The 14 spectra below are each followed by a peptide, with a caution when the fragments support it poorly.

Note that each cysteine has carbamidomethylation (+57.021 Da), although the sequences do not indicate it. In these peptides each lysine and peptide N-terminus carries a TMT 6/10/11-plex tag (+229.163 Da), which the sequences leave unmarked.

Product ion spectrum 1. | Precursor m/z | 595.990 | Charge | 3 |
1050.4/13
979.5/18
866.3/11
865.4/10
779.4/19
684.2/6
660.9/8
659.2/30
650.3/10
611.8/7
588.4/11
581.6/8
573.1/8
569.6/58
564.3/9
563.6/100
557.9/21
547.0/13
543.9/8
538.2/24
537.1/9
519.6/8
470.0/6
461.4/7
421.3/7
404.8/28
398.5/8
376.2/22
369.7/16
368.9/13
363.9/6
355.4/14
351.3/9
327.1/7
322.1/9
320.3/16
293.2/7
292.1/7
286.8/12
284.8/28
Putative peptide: RS(+79.97)LAALSQIAYQR
Confidence: near certain
Calculated monoisotopic mass: 1784.9501 Da; Bond coverage: 5 of 12; Precursor neutral mass: 1784.948 Da
Annotation:
y(4): 537.1
y(5) +I: 650.3
y(7) +SQ: 865.4
b(5)^2+: 404.8
b(6)^2+ +L: 461.4
b(10)^2+: 660.9
b(3)-98^2+: 284.8
b(4)-98^2+: 320.3
b(10)-98^2+: 611.8
precursor-98^3+: 563.6

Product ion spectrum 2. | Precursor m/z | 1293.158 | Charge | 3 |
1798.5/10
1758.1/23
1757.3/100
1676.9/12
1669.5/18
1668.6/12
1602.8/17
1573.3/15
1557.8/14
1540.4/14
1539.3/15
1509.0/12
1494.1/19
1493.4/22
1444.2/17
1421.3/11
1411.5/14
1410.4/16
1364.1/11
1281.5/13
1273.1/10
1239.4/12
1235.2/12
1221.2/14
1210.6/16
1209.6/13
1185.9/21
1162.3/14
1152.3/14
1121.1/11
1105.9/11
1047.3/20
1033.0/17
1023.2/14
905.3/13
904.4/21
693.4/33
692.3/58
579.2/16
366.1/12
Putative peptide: unassigned
Precursor neutral mass: 3876.452 Da

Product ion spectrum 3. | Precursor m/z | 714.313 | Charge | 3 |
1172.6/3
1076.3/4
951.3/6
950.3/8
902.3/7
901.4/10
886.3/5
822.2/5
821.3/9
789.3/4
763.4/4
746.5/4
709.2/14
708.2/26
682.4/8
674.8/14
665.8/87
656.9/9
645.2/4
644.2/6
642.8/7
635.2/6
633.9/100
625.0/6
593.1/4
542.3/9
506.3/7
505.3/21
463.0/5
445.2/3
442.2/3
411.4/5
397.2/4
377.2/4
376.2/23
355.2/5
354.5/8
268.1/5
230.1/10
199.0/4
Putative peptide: DTM(+15.99)DLES(+79.97)SSSEEEK
Confidence: long shot
Also possible: DTM(+15.99)DLESS(+79.97)SSEEEK, long shot; DTM(+15.99)DLESSS(+79.97)SEEEK, long shot; DTM(+15.99)DLESSSS(+79.97)EEEK, long shot
Precursor neutral mass: 2139.917 Da
Annotation for the leading candidate:
y(1) +K: 376.2
y(2) +E: 505.3
y(4) +EE: 763.4
b(3) +DTM(+15.99): 593.1
b(4) +D: 708.2
b(4)^2+: 354.5
b(5) +L: 821.3
b(6) +E: 950.3
y(1) 13C: 377.2
y(2) 13C: 506.3
b(4) 13C: 709.2
b(5) 13C: 822.2
b(6) 13C: 951.3

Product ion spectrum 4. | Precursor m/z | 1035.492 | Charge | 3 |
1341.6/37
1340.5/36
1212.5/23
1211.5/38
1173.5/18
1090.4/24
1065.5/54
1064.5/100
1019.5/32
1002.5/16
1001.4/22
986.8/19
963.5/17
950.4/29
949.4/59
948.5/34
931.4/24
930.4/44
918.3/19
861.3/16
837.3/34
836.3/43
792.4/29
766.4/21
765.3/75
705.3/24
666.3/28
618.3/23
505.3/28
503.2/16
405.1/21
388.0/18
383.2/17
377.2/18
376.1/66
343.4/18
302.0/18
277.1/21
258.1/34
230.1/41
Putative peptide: LCYVALDFEQEM(+15.99)ATAASS(+79.97)SSLEK
Confidence: toss-up
Also possible: LCYVALDFEQEM(+15.99)ATAAS(+79.97)SSSLEK, long shot; LCYVALDFEQEM(+15.99)ATAASSS(+79.97)SLEK, long shot; LCYVALDFEQEM(+15.99)ATAASSSS(+79.97)LEK, long shot
Precursor neutral mass: 3103.454 Da
Annotation for the leading candidate:
y(1) +K: 376.1
y(2) +E: 505.3
y(3) +L: 618.3
y(4) +S: 705.3
y(5) +S: 792.4
b(2) +LC: 503.2
b(3) +Y: 666.3
b(4) +V: 765.3
b(4)^2+: 383.2
b(5) +A: 836.3
b(6) +L: 949.4
b(8) +DF: 1211.5
b(9) +E: 1340.5
y(6)-98: 861.3
y(7)-98: 948.5
y(8)-98: 1019.5
y(9)-98: 1090.4
b(7) or b(17)-18^2+: 1064.5
y(1) 13C: 377.2
b(4) 13C: 766.4
b(6) 13C: 950.4
b(8) 13C: 1212.5
b(9) 13C: 1341.6

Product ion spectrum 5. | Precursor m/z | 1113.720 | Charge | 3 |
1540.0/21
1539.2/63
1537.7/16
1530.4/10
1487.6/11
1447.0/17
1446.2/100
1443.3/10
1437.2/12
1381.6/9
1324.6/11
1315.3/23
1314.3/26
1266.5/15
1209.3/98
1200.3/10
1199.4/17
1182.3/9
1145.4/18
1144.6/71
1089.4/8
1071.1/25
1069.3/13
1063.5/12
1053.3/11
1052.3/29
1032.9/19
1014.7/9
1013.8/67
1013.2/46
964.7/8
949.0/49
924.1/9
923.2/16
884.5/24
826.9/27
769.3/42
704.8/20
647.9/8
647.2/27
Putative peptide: AIHS(+79.97)SDEDEDEDDEEDFEDDDEWED
Confidence: toss-up
Also possible: AIHSS(+79.97)DEDEDEDDEEDFEDDDEWED, toss-up
Precursor neutral mass: 3338.138 Da
Annotation for the leading candidate:
y(7): 923.2
y(8) +E: 1052.3
y(9) +F: 1199.4
y(10) +D: 1314.3
y(11) +E: 1443.3
b(9)^2+: 647.2
b(10)^2+ +D: 704.8
b(11) +E: 1537.7
b(11)^2+: 769.3
b(12)^2+ +D: 826.9
b(13)^2+ +D: 884.5
b(14)^2+ +E: 949.0
b(15)^2+ +E: 1013.8
b(16)^2+ +D: 1071.1
b(17)^2+ +F: 1144.6
b(18)^2+ +E: 1209.3
b(19)^2+ +D: 1266.5
b(21)^2+ +DD: 1381.6
b(22)^2+ +E: 1446.2
b(23)^2+ +W: 1539.2
b(15)-98^2+: 964.7
b(22)-18^2+: 1437.2
y(7) 13C: 924.1
y(8) 13C: 1053.3
y(9) 13C: 1200.3
y(10) 13C: 1315.3

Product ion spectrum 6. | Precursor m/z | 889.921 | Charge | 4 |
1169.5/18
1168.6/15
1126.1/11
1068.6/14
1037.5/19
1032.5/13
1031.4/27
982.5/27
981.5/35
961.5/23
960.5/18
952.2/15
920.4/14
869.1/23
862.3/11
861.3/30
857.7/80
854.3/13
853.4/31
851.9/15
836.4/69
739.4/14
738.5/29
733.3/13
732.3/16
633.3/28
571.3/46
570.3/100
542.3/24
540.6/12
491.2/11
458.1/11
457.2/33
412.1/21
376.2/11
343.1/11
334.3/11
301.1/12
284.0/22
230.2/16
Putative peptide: no confident match
Precursor neutral mass: 3555.655 Da

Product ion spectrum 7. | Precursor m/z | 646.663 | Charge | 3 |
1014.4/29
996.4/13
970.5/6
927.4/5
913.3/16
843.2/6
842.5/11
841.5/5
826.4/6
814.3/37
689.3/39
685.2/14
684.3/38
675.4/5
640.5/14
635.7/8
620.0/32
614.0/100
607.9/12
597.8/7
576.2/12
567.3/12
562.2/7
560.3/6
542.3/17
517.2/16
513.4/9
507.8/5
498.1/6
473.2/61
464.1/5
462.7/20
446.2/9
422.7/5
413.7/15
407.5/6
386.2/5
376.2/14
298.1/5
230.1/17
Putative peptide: SEAPAEVTHFS(+79.97)PK
Confidence: near certain
Calculated monoisotopic mass: 1936.9701 Da; Bond coverage: 8 of 12; Precursor neutral mass: 1936.967 Da
Annotation:
y(1) +K: 376.2
y(2) +P: 473.2
y(5)^2+ +HFS(+79.97): 462.7
y(6)^2+ +T: 513.4
b(2) +SE: 446.2
b(3) +A: 517.2
b(6) +PAE: 814.3
b(6)^2+: 407.5
b(7) +V: 913.3
b(8) +T: 1014.4
b(8)^2+: 507.8
b(9)^2+ +H: 576.2
y(3)-98: 542.3
y(4)-98: 689.3
y(5)-98: 826.4
y(5)-98^2+: 413.7
y(6)-98: 927.4
y(6)-98^2+: 464.1
b(8)-18: 996.4
b(9)-18^2+: 567.3
b(11)-98^2+: 684.3
precursor-98^3+: 614.0

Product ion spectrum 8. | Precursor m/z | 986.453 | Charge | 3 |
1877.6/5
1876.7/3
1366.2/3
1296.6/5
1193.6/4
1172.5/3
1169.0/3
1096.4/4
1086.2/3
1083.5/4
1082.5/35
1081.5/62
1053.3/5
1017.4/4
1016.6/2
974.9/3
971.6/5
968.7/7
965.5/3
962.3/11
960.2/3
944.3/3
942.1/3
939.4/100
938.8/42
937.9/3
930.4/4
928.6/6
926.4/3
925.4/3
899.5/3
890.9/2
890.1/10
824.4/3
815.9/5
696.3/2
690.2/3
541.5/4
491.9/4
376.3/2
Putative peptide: unknown
Precursor neutral mass: 2956.337 Da

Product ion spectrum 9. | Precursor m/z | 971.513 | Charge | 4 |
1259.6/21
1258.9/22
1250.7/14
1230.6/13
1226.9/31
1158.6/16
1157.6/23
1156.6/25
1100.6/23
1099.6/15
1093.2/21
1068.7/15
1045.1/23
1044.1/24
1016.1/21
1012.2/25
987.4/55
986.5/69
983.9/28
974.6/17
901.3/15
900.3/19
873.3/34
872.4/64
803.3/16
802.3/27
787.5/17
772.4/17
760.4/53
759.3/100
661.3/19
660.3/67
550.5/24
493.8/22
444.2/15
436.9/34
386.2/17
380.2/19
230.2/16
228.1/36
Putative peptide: TITDVINIGIGGSDLGPLM(+15.99)VTEALKPYSS(+79.97)GGPR
Confidence: toss-up
Also possible: TITDVINIGIGGSDLGPLM(+15.99)VTEALKPYS(+79.97)SGGPR, toss-up
Precursor neutral mass: 3882.023 Da
Annotation for the leading candidate:
y(4): 386.2
y(8): 900.3
y(16)^2+: 1016.1
y(18)^2+ +GP: 1093.2
y(21)^2+ +SDL: 1250.7
b(2) +TI: 444.2
b(4) +TD: 660.3
b(5) +V: 759.3
b(5)^2+: 380.2
b(6) +I: 872.4
b(6)^2+: 436.9
b(7) +N: 986.5
b(7)^2+: 493.8
b(8) +I: 1099.6
b(8)^2+: 550.5
b(9) +G: 1156.6
b(18)^2+: 983.9
y(5)-98^2+: 228.1
y(8)-98: 802.3
y(13)-98^2+: 787.5
y(18)-98^2+: 1044.1
y(19)-98^2+: 1100.6
b(18)-18^2+: 974.6
b(4) 13C: 661.3
b(5) 13C: 760.4
b(6) 13C: 873.3
b(7) 13C: 987.4
b(9) 13C: 1157.6

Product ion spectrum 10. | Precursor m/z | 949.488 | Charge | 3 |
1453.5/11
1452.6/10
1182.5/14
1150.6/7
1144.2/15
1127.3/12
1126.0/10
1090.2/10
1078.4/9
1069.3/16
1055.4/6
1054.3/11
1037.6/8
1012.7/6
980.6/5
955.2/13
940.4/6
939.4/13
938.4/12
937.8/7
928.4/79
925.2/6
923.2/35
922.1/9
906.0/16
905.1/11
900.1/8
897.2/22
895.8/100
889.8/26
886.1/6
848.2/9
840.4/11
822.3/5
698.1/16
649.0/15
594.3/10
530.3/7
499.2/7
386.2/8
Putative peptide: SS(+79.97)ILLDVKPWDDETDM(+15.99)AK
Confidence: likely
Also possible: S(+79.97)SILLDVKPWDDETDM(+15.99)AK, long shot
Precursor neutral mass: 2845.442 Da
Annotation for the leading candidate:
y(3) +M(+15.99)AK: 594.3
y(6) +ETD: 939.4
y(7) +D: 1054.3
y(10) +PWD: 1452.6
y(12)^2+ +VK: 955.2
y(13)^2+ +D: 1012.7
y(15)^2+ +LL: 1126.0
y(16)^2+ +I: 1182.5
b(6): 938.4
b(7) +V: 1037.6
b(8)^2+ +K: 698.1
b(11)^2+ +PWD: 897.2
b(15)^2+: 1127.3
b(2)-98: 386.2
b(3)-98: 499.2
b(6)-98: 840.4
b(8)-98^2+: 649.0
b(11)-98^2+: 848.2
b(15)-98^2+: 1078.4
y(14)^2+ or b(14)^2+: 1069.3
y(6) 13C: 940.4
y(7) 13C: 1055.4
y(10) 13C: 1453.5

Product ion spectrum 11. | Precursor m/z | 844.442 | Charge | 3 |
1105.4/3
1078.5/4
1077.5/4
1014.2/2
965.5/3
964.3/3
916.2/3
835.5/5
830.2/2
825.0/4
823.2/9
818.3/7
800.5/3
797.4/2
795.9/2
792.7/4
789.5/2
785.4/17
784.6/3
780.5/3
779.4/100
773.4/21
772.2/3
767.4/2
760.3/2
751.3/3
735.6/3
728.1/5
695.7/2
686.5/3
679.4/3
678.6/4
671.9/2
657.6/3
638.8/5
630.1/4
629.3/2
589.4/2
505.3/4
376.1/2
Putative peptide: KAS(+79.97)LS(+79.97)LHVLETNDEK
Confidence: near certain
Calculated monoisotopic mass: 2530.3054 Da; Bond coverage: 6 of 14; Precursor neutral mass: 2530.304 Da
Annotation:
y(1) +K: 376.1
y(2) +E: 505.3
y(5) +TND: 835.5
y(7) +LE: 1077.5
y(9)^2+ +HV: 657.6
b(5): 1105.4
y(5)-17: 818.3
b(7)-98^2+: 629.3
b(9)-98^2+: 735.6

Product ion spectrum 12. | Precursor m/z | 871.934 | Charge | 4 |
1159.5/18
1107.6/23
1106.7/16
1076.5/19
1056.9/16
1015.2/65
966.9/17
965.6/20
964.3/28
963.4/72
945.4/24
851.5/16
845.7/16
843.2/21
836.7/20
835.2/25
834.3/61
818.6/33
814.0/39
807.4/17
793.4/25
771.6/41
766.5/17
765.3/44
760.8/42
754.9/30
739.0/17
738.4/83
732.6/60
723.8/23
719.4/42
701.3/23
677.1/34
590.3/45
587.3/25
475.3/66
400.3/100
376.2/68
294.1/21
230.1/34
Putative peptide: KPDGVKESTES(+79.97)S(+79.97)NTTIEDEDVK
Confidence: long shot
Also possible: KPDGVKES(+79.97)TES(+79.97)SNTTIEDEDVK, long shot; KPDGVKESTESS(+79.97)NTT(+79.97)IEDEDVK, long shot; KPDGVKESTES(+79.97)SNTT(+79.97)IEDEDVK, long shot
Precursor neutral mass: 3483.707 Da
Annotation for the leading candidate:
y(1) +K: 376.2
y(2) +V: 475.3
y(3) +D: 590.3
y(4) +E: 719.4
y(5) +D: 834.3
y(6) +E: 963.4
y(7) +I: 1076.5
y(21)^3+: 966.9
b(1) +K: 587.3
b(1)^2+: 294.1
b(3)^2+ +PD: 400.3
y(4)-18: 701.3
y(6)-18: 945.4
y(8)-18: 1159.5
y(5) 13C: 835.2
y(6) 13C: 964.3

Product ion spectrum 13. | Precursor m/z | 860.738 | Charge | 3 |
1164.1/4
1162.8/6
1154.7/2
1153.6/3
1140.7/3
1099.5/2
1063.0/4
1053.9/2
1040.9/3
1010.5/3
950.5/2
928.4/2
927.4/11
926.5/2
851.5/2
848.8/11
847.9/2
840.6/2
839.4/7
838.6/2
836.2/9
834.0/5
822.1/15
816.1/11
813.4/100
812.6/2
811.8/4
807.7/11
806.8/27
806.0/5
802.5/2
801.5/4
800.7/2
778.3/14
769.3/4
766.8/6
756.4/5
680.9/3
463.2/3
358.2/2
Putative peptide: QFTSSTS(+79.97)YNRGDSTFESK
Confidence: toss-up
Also possible: QFTS(+79.97)STSYNRGDSTFESK, long shot; QFTSS(+79.97)TSYNRGDSTFESK, long shot; QFT(+79.97)SSTSYNRGDSTFESK, long shot
Precursor neutral mass: 2579.192 Da
Annotation for the leading candidate:
y(2) +SK: 463.2
y(6): 927.4
y(8) +GD: 1099.5
y(11)^2+ +YNR: 766.8
y(12)-98^2+: 801.5
y(17)-98^2+: 1063.0
b(7)-98: 950.5
b(12)-98^2+: 778.3
b(13)-98^2+: 822.1
b(16)-98^2+: 1010.5
b(17)-98^2+: 1053.9
y(6) 13C: 928.4

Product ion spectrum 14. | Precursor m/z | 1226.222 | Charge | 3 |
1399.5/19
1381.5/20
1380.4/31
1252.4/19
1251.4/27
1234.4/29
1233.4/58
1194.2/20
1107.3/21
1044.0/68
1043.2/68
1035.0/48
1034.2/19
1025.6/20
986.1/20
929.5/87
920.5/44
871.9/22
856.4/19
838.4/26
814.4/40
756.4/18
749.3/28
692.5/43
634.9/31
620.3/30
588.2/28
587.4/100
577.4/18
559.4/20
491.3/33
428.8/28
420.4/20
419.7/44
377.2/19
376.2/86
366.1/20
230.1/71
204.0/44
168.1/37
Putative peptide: KPATPAEDDEDDDIDLFGS(+79.97)DNEEEDK
Confidence: near certain
Calculated monoisotopic mass: 3675.6445 Da; Bond coverage: 15 of 25; Precursor neutral mass: 3675.644 Da
Annotation:
y(1) +K: 376.2
y(2) +D: 491.3
y(3) +E: 620.3
y(4) +E: 749.3
y(7) +DNE: 1107.3
y(15)^2+: 1025.6
b(1) +K: 587.4
b(4) +PAT: 856.4
b(4)^2+: 428.8
b(7)^2+ +PAE: 577.4
b(8)^2+ +D: 634.9
b(9)^2+ +D: 692.5
b(11)^2+ +ED: 814.4
b(12)^2+ +D: 871.9
b(13)^2+ +D: 929.5
b(14)^2+ +I: 986.1
b(15)^2+ +D: 1043.2
b(13)-18^2+: 920.5
a(1): 559.4
y(16)-98^2+ or b(15)-18^2+: 1034.2
y(1) 13C: 377.2
b(1) 13C: 588.2

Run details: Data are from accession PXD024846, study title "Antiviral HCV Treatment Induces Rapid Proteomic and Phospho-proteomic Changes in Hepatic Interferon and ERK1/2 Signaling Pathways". Derived from Homo sapiens. The study asks how the liver proteome and phosphoproteome change when chronic hepatitis C is treated with direct-acting antivirals. Paired liver biopsies from 8 patients, taken before and immediately after treatment, were TMT-labelled and analysed for global proteins and phosphopeptides. Lysates reduced, alkylated, methanol/chloroform precipitated, LysC/trypsin digested, TMT10plex labelled, pooled; Fe-NTA phosphopeptide enrichment; nanoLC C18 Orbitrap, SPS-MS3 (HCD) and a second HCD-MS2 ion-trap analysis. Data acquired on Orbitrap Fusion. Fragments were measured at unit resolution, so match them within 0.5 m/z.